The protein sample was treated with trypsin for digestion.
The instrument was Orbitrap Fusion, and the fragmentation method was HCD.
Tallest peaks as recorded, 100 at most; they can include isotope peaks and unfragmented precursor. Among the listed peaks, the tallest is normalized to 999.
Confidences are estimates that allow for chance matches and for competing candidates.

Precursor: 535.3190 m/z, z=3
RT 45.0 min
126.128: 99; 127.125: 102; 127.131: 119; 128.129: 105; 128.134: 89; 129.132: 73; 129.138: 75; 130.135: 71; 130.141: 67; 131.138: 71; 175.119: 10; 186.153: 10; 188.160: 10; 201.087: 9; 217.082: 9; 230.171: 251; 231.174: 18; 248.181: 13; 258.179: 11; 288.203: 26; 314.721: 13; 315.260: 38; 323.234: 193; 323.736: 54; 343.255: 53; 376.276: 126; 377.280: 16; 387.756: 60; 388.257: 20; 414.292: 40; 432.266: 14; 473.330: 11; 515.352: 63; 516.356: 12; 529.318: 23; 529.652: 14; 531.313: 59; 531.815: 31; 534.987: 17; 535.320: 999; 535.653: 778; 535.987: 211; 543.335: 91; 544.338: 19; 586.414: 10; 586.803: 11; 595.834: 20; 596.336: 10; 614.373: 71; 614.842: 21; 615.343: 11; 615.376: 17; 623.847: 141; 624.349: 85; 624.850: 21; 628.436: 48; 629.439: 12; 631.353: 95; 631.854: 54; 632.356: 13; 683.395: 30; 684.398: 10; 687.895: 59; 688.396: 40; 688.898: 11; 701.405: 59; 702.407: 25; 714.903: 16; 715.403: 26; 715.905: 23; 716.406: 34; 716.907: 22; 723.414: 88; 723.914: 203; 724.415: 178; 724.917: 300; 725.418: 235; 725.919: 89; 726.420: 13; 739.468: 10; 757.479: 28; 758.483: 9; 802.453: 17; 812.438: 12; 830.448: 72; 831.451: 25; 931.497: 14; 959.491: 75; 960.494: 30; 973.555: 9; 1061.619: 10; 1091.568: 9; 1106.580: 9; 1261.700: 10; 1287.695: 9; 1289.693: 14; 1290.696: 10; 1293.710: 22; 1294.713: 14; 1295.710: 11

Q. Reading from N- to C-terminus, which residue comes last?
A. Lysine, symbol K.

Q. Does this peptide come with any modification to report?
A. Yes: a TMT 6/10/11-plex tag on the N-terminus and a TMT 6/10/11-plex tag on K10.

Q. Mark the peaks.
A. y1 376.276; y3++ 323.234; y4++ 387.756; y7 1061.619; y7++ 531.313; y8++ 595.834; y9 1261.700; y9++ 631.353; b1 343.255; b2 414.292; b3 543.335; b4 614.373; b5 701.405; b6 830.448; b7 959.491; b9++ 614.842; y2-NH3 515.352; y2-NH3++ 258.179; y3-NH3 628.436; y3-NH3++ 314.721; y4-NH3 757.479; y6-NH3 973.555; b5-H2O 683.395; b6-H2O 812.438; a1 315.260; a6 802.453; a7 931.497; parent-H2O+++ 529.318; parent+++ 535.320; int(AE) 201.087; int(SE) 217.082; tag ion 230.171; reporter 126.128; reporter 127.125; reporter 127.131; reporter 128.129; reporter 128.134; reporter 129.132; reporter 129.138; reporter 130.135; reporter 130.141; reporter 131.138; tag ion isotope 231.174; y3++ isotope 323.736; y1 isotope 377.280; y4++ isotope 388.257; y2-NH3 isotope 516.356; parent-H2O+++ isotope 529.652; y7++ isotope 531.815; parent+++ isotope 535.653; parent+++ 2nd isotope 535.987; b3 isotope 544.338; y8++ isotope 596.336; b9++ isotope 615.343; b4 isotope 615.376; y3-NH3 isotope 629.439; y9++ isotope 631.854; y9++ 2nd isotope 632.356; b5-H2O isotope 684.398; b5 isotope 702.407; y4-NH3 isotope 758.483; b6 isotope 831.451; b7 isotope 960.494

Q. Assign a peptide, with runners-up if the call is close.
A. [TMT6plex]-LAEASEELRK[TMT6plex]
Probability correct: 99%
Not ruled out: none

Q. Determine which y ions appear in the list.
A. y1, y3, y4, y7, y8 and y9.

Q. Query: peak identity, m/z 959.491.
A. m/z 959.491 represents b7, namely the first 7 residues (LAEASEE), charge 1+.